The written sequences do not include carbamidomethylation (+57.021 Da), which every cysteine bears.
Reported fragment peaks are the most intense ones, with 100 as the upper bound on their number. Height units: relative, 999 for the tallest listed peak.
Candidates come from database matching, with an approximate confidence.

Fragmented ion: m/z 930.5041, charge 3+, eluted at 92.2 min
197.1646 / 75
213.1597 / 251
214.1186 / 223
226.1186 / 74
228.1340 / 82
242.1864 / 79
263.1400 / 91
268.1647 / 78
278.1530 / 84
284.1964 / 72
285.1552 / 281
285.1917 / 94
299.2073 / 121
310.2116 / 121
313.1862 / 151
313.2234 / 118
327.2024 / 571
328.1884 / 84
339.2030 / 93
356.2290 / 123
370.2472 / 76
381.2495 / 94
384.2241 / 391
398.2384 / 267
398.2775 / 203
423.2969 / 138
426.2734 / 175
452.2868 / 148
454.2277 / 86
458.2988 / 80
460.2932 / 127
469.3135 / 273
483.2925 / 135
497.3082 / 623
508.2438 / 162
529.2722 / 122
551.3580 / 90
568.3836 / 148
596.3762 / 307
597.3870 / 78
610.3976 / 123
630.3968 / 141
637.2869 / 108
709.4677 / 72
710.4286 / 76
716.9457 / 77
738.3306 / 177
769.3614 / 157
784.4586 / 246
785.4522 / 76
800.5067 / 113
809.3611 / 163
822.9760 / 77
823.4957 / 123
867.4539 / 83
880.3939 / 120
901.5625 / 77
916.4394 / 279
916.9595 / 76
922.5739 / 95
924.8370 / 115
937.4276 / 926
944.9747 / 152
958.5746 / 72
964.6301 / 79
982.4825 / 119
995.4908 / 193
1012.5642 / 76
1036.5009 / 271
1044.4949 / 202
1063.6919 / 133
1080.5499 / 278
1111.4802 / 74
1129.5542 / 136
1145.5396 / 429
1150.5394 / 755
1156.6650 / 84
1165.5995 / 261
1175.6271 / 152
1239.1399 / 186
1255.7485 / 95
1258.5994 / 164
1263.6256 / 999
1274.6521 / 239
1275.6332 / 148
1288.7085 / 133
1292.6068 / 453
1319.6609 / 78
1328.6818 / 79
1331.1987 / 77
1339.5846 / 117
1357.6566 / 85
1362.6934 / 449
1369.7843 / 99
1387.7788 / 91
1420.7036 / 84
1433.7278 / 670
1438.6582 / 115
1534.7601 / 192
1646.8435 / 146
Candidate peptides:
1. KLAFGLGLTGPTVNKFTQFCSALYR (very likely)
Elemental formula: C129H201N33O34S | Calculated monoisotopic mass: 2788.4734 Da | Error: +6.1 ppm | Matched intensity: 25% | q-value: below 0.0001 | Protein match: Succinate--CoA ligase [ADP-forming] subunit beta (sucC, Q1D6I9) | Protein's organism: Myxococcus xanthus | Measured neutral mass: 2788.490 Da | Residues whose order the peaks leave open: G5-L6, G7-L8, P11-T12, C20-R25
Fragment annotation: {"228.1340": "int. GLG", "242.1864": "b(2)", "284.1964": "int. LGL", "313.2234": "b(3)", "460.2932": "b(4)", "630.3968": "b(6)", "769.3614": "y(6)", "800.5067": "b(8)", "822.9760": "b(16) 2+", "901.5625": "b(9)", "916.4394": "y(7)", "924.8370": "precursor-NH3 3+", "944.9747": "y(16) 2+", "958.5746": "b(10)", "995.4908": "y(17) 2+", "1044.4949": "y(8)", "1080.5499": "y(19) 2+", "1145.5396": "y(9)", "1156.6650": "b(12)", "1165.5995": "y(21) 2+", "1239.1399": "y(22) 2+", "1255.7485": "b(13)", "1274.6521": "y(23) 2+", "1292.6068": "y(10)", "1331.1987": "y(24) 2+", "1369.7843": "b(14)", "1420.7036": "y(11)", "1534.7601": "y(12)"}
Looks chimeric with: LVGGVAVINVGAATETEMK (2+), giving b(2) 213.1597, y(2) 278.1530, b(4) 327.2024, b(5) 426.2734, b(6) 497.3082, y(4) 508.2438, b(7) 596.3762, y(5) 637.2869, y(6) 738.3306, b(10) 922.5739, y(9) 937.4276, y(10) 1036.5009, y(11) 1150.5394, y(12) 1263.6256, y(13) 1362.6934, y(14) 1433.7278, y(17) 1646.8435

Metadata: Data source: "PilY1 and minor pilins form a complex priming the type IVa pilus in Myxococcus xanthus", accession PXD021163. Sample source (organism): Myxococcus xanthus DK 1622. Sample details: strain: DK1622 derivative. Enzyme used for proteolysis: trypsin. Spectrometer: Q Exactive.